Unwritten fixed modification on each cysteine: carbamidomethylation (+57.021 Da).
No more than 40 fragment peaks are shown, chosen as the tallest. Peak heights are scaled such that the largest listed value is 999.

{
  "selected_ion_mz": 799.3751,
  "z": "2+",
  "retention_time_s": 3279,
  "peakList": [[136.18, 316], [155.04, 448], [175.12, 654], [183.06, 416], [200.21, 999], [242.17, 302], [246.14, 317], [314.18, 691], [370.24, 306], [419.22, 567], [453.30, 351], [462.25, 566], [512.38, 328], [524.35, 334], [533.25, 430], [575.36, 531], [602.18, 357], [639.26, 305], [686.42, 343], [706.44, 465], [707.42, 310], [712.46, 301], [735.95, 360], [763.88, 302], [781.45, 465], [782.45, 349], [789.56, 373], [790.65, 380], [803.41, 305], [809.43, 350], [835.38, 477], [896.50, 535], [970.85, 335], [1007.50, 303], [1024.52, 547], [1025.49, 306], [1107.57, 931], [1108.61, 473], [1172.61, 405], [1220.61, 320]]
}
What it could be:
  AQNIM(ox)QSFENPFR (confidence 99%)
Molecular formula: C69H104N20O22S; Calculated mass: 1596.7355 Da; Intensity explained: 36%; Backbone bonds with an ion: 9 of 12; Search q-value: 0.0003; Taxon: Mus musculus; Measured neutral mass: 1596.736 Da; Order not shown by the fragments: I4-M5, F8-E9, P11-F12
Ions assigned:
175.12,y1
183.06,b2-NH3
200.21,b2
314.18,b3
419.22,y3
533.25,y4
763.88,y12²⁺
790.65,p-H2O²⁺
809.43,y6
896.50,y7
1024.52,y8
1025.49,y8 M+1

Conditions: The sample was sourced from Mus musculus. Proteolytic enzyme: trypsin. The fragment scans are low resolution (about ±0.5 m/z).